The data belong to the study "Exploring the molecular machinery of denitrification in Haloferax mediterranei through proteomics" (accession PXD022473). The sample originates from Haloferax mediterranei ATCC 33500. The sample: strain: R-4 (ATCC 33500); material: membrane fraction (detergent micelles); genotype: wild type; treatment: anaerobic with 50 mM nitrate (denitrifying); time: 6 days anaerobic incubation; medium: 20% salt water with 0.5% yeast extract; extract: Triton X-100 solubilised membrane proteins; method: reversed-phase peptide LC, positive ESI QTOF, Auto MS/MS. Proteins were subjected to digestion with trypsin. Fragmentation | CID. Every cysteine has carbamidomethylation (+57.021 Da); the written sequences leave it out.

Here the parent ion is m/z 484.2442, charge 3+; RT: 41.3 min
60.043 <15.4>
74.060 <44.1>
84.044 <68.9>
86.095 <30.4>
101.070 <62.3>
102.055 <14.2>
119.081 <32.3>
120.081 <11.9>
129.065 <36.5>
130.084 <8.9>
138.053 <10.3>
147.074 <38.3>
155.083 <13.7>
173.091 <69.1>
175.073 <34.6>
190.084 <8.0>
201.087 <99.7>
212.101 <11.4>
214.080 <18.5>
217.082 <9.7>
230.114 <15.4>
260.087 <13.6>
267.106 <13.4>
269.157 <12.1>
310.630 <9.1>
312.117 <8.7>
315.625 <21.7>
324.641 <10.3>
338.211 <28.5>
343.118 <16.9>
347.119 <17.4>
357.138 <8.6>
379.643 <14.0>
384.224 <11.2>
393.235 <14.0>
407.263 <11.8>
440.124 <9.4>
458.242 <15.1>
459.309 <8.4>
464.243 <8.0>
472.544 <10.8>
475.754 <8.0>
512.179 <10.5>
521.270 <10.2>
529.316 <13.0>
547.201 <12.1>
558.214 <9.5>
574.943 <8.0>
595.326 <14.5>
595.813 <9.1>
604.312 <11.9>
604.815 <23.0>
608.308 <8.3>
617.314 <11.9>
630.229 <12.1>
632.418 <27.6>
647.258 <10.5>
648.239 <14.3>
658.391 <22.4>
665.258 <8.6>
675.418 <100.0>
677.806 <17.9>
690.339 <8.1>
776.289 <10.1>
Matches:
- AESSGDTQPKFLK(carb) [tentative]
- AESSGDTQPK(carb)FLK [tentative]
These differ only in where the modification sits.
Protein: PGF-CTERM sorting domain-containing protein (HFX_2459, I3R7D4); Precursor neutral mass: 1449.711 Da
Marked peaks, taking the likeliest candidate: 675.418 is y5 | 201.087 is b2 | 173.091 is a2 | 84.044 is immonium E-H2O | 101.070 is immonium Q | 74.060 is immonium T | 86.095 is immonium L/I | 338.211 is y5(2+) | 658.391 is y5-NH3 | 347.119 is SSGD internal | 648.239 is b7 | 102.055 is immonium E | 260.087 is SGD internal | 547.201 is b6 | 630.229 is b7-H2O | 120.081 is immonium F | 617.314 is y11-NH3(2+) | 357.138 is b4-H2O | 690.339 is y12(2+)